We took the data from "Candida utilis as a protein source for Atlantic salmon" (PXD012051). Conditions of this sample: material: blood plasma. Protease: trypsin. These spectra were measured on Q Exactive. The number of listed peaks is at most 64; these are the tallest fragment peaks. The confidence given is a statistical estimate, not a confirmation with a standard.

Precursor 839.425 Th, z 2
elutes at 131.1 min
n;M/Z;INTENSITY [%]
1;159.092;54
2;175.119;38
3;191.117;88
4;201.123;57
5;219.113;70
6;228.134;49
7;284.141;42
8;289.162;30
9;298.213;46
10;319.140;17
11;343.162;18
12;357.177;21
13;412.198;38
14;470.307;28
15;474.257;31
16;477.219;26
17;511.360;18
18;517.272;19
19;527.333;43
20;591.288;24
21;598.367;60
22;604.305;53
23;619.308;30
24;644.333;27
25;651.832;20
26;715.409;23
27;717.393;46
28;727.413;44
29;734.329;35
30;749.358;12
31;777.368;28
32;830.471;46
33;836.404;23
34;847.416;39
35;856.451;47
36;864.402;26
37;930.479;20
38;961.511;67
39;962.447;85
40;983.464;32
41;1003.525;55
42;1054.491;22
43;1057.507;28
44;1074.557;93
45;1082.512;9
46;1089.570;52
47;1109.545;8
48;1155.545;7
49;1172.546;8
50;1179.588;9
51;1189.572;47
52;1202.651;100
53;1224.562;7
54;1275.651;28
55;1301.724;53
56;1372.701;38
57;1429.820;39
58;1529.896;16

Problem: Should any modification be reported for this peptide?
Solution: No, none.

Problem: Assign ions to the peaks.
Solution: y1 +R (175.119) | y3 +GG (289.162) | y5 +VE (517.272) | y6 +S (604.305) | y7 +L (717.393) | y8 +L (830.471) | y9 +M (961.511) | y10 +Q (1089.570) | y11 +W (1275.651) | y12 +P (1372.701) | b9-17 (1057.507) | internal-VEGG (343.162) | internal-PWQ (412.198) | W immonium (159.092)

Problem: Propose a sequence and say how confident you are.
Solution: {"GTFPWQMLLSVEGGR": 0.99}

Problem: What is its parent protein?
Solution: trypsin (LOC106605721, A0ABM3EUG9), residues 376 to 390.

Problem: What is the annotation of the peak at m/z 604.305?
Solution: m/z 604.305 = y6; the last 6 residues (SVEGGR), charge 1+.